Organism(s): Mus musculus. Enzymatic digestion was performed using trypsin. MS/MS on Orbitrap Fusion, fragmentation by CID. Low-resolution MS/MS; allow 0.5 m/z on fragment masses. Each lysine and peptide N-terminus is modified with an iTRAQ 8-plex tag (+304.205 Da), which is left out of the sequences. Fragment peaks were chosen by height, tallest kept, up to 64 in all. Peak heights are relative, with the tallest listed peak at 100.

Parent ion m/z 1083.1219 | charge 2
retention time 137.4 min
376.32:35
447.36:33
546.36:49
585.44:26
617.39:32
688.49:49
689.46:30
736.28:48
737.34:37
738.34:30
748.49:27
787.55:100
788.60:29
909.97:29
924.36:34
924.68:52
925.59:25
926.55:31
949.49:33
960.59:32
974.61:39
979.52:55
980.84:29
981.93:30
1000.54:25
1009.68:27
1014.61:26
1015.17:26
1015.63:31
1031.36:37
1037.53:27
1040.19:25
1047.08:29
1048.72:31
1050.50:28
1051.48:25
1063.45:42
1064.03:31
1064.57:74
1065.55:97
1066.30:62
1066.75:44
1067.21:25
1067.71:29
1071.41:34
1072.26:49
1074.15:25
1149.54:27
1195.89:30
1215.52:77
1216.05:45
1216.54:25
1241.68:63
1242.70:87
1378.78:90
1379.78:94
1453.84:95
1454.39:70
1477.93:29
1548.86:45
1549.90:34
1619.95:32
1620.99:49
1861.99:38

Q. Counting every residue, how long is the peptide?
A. Peptide length = 18 residues.

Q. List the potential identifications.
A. {"AAVAAVHGAVHELLEFAR": "probable"}

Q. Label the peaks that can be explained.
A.
* 376.32 = b1+
* 447.36 = b2+
* 546.36 = b3+
* 617.39 = b4+
* 688.49 = b5+
* 748.49 = y6+
* 787.55 = b6+
* 788.60 = b6+ M+1
* 924.68 = b7+
* 925.59 = b7+ M+1
* 960.59 = b16++
* 1014.61 = y8+
* 1074.15 = parent-H2O++
* 1241.68 = y11+
* 1378.78 = y12+
* 1379.78 = y12+ M+1
* 1477.93 = y13+
* 1548.86 = y14+
* 1549.90 = y14+ M+1
* 1619.95 = y15+

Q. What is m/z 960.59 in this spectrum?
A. m/z 960.59 = b16++; the first 16 residues (AAVAAVHGAVHELLEF), charge 2+.

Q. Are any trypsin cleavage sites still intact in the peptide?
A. Missed cleavages: none.